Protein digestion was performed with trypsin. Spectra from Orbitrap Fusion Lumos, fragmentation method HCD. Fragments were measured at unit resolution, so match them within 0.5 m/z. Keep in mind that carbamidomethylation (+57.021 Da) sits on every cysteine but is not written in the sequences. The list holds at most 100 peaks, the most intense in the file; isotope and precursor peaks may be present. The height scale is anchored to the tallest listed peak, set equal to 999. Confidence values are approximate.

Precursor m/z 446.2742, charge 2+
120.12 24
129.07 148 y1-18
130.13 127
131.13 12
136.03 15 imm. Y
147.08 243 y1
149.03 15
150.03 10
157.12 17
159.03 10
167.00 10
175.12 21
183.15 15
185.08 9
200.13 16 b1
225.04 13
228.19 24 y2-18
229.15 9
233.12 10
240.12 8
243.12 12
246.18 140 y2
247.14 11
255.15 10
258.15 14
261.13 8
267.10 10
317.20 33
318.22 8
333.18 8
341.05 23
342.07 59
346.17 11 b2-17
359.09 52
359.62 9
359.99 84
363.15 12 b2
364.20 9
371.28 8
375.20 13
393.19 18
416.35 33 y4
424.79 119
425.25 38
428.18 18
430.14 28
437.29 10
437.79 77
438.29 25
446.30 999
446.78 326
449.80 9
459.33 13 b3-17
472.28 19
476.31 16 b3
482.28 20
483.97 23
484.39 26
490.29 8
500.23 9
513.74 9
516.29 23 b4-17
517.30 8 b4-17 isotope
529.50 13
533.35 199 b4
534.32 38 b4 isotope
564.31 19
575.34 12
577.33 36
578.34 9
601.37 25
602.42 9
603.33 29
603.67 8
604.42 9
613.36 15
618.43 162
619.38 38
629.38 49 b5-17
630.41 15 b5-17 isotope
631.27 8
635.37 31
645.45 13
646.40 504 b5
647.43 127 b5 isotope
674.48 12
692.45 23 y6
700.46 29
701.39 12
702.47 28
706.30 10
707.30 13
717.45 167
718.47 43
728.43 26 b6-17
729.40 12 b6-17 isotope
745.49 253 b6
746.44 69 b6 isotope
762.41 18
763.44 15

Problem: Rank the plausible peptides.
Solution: [Carbamyl]-RYIGIVK
Confidence in the match: 0.90
Other possibilities: nothing close

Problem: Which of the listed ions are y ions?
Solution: y1, y2, y4 and y6.